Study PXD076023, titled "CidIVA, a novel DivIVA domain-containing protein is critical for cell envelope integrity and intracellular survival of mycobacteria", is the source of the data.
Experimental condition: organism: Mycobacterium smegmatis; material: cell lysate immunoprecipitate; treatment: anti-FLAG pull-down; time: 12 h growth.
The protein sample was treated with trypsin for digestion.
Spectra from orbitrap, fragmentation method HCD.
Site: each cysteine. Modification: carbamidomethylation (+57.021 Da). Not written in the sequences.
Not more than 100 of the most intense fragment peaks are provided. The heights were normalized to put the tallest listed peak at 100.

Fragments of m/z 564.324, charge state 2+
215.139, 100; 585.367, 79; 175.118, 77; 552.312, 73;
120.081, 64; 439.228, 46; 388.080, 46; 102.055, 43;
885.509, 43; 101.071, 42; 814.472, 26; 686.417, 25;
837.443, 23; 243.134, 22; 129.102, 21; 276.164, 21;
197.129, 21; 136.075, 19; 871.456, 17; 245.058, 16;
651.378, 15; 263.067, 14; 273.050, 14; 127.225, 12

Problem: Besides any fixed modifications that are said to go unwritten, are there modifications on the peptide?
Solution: No reportable modification.

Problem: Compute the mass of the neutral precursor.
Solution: With 1.00728 as the proton mass, (m/z − 1.00728) × 2 = 1126.633 Da.

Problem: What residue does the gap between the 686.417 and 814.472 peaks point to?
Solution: Observed difference: 128.055. Matching residue: glutamine (Q). Residue mass: 128.059.

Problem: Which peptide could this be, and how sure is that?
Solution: ELAQTPLVTR (prob. 99%)

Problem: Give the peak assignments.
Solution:
m/z 215.139: a2
m/z 585.367: y5
m/z 175.118: y1
m/z 102.055: a1
m/z 885.509: y8
m/z 101.071: imm(Q)
m/z 814.472: y7
m/z 686.417: y6
m/z 243.134: b2
m/z 276.164: y2

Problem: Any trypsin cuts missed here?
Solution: Zero.